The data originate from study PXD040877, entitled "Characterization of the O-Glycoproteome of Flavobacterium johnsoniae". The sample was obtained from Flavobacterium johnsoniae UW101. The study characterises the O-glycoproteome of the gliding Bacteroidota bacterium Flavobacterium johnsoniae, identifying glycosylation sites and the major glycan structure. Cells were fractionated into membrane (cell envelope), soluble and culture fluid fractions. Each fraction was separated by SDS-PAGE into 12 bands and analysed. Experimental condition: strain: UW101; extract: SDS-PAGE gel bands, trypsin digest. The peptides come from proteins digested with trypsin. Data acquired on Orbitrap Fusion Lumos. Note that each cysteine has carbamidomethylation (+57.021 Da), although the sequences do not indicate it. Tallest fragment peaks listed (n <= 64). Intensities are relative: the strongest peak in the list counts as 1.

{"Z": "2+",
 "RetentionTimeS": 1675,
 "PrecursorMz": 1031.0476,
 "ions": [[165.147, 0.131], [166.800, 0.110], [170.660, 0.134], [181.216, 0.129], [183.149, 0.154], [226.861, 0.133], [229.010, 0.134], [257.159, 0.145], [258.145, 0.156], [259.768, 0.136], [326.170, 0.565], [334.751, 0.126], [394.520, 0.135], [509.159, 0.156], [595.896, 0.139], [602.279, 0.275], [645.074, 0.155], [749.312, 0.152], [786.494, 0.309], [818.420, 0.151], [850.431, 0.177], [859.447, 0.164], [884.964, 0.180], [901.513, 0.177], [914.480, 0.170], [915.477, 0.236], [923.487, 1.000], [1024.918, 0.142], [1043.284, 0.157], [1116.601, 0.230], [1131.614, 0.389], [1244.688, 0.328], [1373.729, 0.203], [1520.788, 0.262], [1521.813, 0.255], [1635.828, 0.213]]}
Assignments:
m/z 786.49: y6+
m/z 901.51: y7+
m/z 1131.61: y9+
m/z 1244.69: y10+
m/z 1373.73: y11+
m/z 1520.79: y12+
m/z 1635.83: y13+
m/z 818.42: y13++
m/z 923.49: y15++
m/z 257.16: y2-H2O+
m/z 258.15: y2-NH3+
m/z 914.48: y15-H2O++
m/z 884.96: b15-H2O++
m/z 326.17: int PLD
m/z 602.28: int PLDFE
Best hit: SKPLDFEITEDRNKIQK, high
PTMs: none | Molecular formula: C90H149N25O30 | Precursor error: -4.6 ppm | Cleavages seen: 8 of 16 | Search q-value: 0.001 | Source protein: Protein BatD (Fjoh_0718, A5FM10) | Protein positions: 274-290 | Taxon: Flavobacterium johnsoniae | Precursor neutral mass: 2060.081 Da